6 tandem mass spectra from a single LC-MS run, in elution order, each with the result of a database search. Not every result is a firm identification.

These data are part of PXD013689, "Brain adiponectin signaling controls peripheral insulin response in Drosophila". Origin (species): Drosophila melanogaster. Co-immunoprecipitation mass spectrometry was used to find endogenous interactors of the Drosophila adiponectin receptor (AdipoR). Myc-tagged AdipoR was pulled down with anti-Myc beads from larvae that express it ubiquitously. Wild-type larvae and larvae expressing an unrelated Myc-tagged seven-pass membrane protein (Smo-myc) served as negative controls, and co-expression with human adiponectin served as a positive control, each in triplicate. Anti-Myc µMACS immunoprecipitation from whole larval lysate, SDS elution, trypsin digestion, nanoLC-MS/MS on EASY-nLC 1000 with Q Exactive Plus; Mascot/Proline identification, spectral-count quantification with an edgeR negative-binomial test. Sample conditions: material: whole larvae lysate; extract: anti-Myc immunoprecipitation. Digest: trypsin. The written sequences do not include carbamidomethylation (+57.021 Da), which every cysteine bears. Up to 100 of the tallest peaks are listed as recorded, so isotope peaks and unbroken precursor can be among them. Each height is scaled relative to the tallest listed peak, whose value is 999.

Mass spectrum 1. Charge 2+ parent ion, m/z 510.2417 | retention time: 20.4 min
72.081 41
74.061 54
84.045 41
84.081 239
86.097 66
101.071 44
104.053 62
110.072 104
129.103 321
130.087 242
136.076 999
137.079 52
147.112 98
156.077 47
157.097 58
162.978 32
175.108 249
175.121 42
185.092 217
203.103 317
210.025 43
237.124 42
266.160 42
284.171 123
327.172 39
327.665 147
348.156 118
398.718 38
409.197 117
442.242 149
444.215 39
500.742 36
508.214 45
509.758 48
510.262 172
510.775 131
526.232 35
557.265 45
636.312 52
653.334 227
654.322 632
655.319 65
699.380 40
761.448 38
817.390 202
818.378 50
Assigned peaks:
mz,ion
147.112,y1 +K
284.171,y2 +H
442.242,y4 +AS
557.265,y5 +N[Deamidated]
654.322,y6 +P
327.665,y6 2+
817.390,y7 +Y
409.197,y7 2+
203.103,b2 +TT
129.103,y1-H2O
130.087,y1-NH3
266.160,y2-H2O
636.312,y6-H2O
185.092,b2-H2O
348.156,b3-H2O
74.061,a1
175.108,a2
508.214,internal-PN[Deamidated]ASH
84.081,immonium K-NH3
110.072,immonium H
136.076,immonium Y
137.079,immonium Y isotope
655.319,y6 isotope
Peptide: TTYPN[Deamidated]ASHK
How sure: 0.99
Theoretical neutral mass: 1018.4720 Da
Measured neutral mass: 1018.469 Da

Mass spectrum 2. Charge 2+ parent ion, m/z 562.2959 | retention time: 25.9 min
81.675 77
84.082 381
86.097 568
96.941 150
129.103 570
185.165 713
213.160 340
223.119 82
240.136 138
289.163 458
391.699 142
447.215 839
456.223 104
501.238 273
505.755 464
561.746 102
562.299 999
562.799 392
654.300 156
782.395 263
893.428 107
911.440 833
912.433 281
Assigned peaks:
mz,ion
289.163,y3 +GGR
501.238,y5 +PD
654.300,y6 +H[Oxidation]
782.395,y7 +K
391.699,y7 2+
911.440,y8 +E
456.223,y8 2+
505.755,y9 2+ +V
213.160,b2 +LV
893.428,y8-H2O
447.215,y8-H2O 2+
185.165,a2
562.299,precursor 2+
84.082,immonium K-NH3
86.097,immonium L/I
562.799,precursor 2+ isotope
Peptide: LVEKH[Oxidation]PDGGR
How sure: 0.70
Measured neutral mass: 1122.577 Da

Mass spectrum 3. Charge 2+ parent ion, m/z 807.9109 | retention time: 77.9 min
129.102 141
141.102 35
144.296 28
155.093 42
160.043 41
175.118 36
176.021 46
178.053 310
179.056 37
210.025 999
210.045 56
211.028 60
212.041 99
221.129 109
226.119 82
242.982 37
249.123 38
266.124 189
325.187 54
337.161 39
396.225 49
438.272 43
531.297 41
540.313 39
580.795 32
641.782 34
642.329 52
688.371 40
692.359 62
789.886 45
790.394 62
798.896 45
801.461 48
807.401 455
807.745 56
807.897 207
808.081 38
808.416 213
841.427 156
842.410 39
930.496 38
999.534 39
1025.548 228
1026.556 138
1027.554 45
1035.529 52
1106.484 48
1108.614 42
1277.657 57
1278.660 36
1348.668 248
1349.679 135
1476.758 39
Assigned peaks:
mz,ion
175.118,y1 +R
688.371,y6
801.461,y7 +I
930.496,y8 +E
1277.657,y11 +FEA
1348.668,y12 +A
1476.758,y13 +Q
266.124,b2 +HQ
337.161,b3 +A
798.896,precursor-NH3 2+
807.401,precursor 2+
807.897,precursor 2+ isotope
1278.660,y11 isotope
1349.679,y12 isotope
Peptide: HQAFEAEIAANKER as its M+1 isotope
How sure: 0.99
Theoretical neutral mass: 1612.7958 Da
Measured neutral mass: 1613.807 Da (M+1 peak)

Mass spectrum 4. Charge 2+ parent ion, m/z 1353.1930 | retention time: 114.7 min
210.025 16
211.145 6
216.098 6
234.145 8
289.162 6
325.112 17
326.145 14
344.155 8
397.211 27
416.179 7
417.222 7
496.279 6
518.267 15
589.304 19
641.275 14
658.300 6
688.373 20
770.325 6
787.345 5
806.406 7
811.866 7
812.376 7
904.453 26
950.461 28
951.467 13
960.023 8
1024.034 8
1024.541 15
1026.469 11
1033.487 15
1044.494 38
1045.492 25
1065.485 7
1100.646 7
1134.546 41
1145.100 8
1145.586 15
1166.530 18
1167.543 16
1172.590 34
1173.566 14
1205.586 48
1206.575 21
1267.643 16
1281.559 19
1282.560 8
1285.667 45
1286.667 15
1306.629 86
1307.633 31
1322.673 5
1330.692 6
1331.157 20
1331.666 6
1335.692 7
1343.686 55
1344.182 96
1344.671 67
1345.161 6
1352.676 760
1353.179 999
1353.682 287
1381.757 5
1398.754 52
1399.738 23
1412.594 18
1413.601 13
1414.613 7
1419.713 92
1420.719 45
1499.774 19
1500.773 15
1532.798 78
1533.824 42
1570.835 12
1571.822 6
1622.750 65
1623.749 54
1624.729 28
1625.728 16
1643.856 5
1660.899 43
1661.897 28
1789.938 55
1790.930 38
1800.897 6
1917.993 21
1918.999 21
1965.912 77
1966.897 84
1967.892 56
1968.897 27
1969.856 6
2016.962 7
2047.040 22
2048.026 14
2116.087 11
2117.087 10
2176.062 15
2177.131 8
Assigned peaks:
mz,ion
289.162,y2 +NR
417.222,y3 +Q
518.267,y4 +T
589.304,y5 +A
688.373,y6 +V
904.453,y8 +SE
1033.487,y9 +E
1134.546,y10 +T
1205.586,y11 +A
1306.629,y12 +T
1419.713,y13 +L
1532.798,y14 +L
1660.899,y15 +K
1789.938,y16 +E
1917.993,y17 +K
2047.040,y18 +E
1024.034,y18 2+
1145.100,y20 2+ +LE
416.179,b4
658.300,b6 +LE
787.345,b7 +E
1044.494,b9 +KE
1172.590,b10 +K
1285.667,b11 +L
1398.754,b12 +L
1499.774,b13 +T
1570.835,b14 +A
1800.897,b16 +TE
2016.962,b18 +SE
2116.087,b19 +V
1643.856,y15-NH3
641.275,b6-NH3
770.325,b7-NH3
1026.469,b9-H2O
1267.643,b11-H2O
1343.686,precursor-H2O 2+
216.098,internal-NT
326.145,internal-TQN-H2O
344.155,internal-TQN
1024.541,y18 2+ isotope
1045.492,b9 isotope
1286.667,b11 isotope
1307.633,y12 isotope
1344.182,precursor-H2O 2+ isotope
1420.719,y13 isotope
1500.773,b13 isotope
1661.897,y15 isotope
1790.930,y16 isotope
1918.999,y17 isotope
2117.087,b19 isotope
Peptide: ANTELEEKEKLLTATESEVATQNR as its M+1 isotope
How sure: 0.99
Theoretical neutral mass: 2703.3563 Da
Measured neutral mass: 2704.371 Da (M+1 peak)

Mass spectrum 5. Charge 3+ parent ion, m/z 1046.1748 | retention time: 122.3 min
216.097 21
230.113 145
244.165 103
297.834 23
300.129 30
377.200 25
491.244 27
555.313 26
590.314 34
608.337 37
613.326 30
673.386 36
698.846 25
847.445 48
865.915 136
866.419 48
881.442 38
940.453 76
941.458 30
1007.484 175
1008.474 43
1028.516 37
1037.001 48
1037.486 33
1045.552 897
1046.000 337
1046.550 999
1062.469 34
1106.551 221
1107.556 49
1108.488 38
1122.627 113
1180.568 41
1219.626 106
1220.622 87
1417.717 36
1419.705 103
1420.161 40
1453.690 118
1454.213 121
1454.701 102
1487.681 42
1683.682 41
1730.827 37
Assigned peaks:
mz,ion
244.165,y2 +PK
673.386,y7
847.445,y9 +SS
1007.484,y10 +C
1106.551,y11 +V
1219.626,y12 +I
1180.568,y23 2+
1454.213,y28 2+
230.113,b2 +TQ
1107.556,y11 isotope
1220.622,y12 isotope
Peptide: TQPDFTSPAAN[Deamidated]KDEDVSLIVCSSGTTGLPK
How sure: 0.55
Next best: TQPDFTSPAANKDEDVSLIVCSSGTTGLPK as its M+1 isotope (prob. 0.35)
Measured neutral mass: 3135.503 Da

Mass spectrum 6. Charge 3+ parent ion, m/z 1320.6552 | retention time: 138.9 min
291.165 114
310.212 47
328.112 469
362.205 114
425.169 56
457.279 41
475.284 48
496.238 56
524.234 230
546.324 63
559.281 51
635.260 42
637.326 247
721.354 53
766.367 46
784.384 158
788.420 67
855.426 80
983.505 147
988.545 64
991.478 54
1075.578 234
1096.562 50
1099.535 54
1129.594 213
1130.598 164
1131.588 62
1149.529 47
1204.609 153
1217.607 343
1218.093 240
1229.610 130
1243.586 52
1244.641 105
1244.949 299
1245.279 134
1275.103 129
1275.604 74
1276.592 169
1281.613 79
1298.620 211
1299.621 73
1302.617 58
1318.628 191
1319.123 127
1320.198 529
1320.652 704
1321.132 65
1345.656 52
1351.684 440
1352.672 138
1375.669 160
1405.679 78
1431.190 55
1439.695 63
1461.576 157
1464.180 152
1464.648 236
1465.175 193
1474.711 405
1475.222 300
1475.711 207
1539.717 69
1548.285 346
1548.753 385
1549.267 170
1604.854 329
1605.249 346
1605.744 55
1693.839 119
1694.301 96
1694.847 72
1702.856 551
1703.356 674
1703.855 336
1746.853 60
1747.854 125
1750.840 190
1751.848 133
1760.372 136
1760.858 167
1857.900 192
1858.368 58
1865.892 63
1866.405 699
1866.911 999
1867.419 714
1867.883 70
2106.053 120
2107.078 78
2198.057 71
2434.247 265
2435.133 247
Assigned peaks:
mz,ion
291.165,y3 +GSK
362.205,y4 +A
475.284,y5 +L
546.324,y6 +A
788.420,y8 +NQ
988.545,y10 +SL
1075.578,y11 +S
1204.609,y12 +E
1351.684,y13 +F
1693.839,y16 +ENV
1750.840,y17 +G
2106.053,y20 +NQL
1217.607,y23 2+ +GRD
1275.103,y24 2+ +N[Deamidated]
1318.628,y25 2+ +S
1474.711,y28 2+ +AQL
1548.285,y29 2+ +F
1702.856,y32 2+ +PVL
1760.372,y33 2+ +D
1866.405,y35 2+ +PD
457.279,y5-H2O
1539.717,y29-NH3 2+
1857.900,y35-NH3 2+
635.260,b6-NH3
310.212,internal-PVL
328.112,internal-PDD
425.169,internal-PDDP
524.234,internal-PDDPV
1275.604,y24 2+ isotope
1319.123,y25 2+ isotope
1475.222,y28 2+ isotope
1694.847,y16 isotope
1703.356,y32 2+ isotope
1703.855,y32 2+ 2nd isotope
1751.848,y17 isotope
1760.858,y33 2+ isotope
1866.911,y35 2+ isotope
1867.419,y35 2+ 2nd isotope
Peptide: VQPDDPVLFAQLSN[Deamidated]GRDNQLGENVFESSLNQALAGSK as its M+1 isotope
How sure: 0.75
Next best: VQPDDPVLFAQLSNGRDN[Deamidated]QLGENVFESSLNQALAGSK as its M+1 isotope (prob. 0.10)
Measured neutral mass: 3958.944 Da (M+1 peak)